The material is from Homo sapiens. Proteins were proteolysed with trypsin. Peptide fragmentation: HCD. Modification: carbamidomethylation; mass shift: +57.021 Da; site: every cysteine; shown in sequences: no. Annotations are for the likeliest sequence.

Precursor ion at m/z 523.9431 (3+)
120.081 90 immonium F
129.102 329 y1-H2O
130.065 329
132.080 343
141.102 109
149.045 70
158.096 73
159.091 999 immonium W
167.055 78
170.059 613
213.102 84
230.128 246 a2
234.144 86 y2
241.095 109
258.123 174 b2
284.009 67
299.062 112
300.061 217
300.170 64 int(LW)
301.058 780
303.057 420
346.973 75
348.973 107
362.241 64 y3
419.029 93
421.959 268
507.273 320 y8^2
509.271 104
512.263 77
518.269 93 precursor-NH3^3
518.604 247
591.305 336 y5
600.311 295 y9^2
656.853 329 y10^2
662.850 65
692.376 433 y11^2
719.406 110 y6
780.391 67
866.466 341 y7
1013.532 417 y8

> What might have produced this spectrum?
WALWFFKNDKSK (prob. 99%)

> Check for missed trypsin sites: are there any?
Uncut after K7 and K10; total 2.

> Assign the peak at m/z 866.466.
Peak at m/z 866.466, assigned y7: the last 7 residues (FKNDKSK), charge 1+.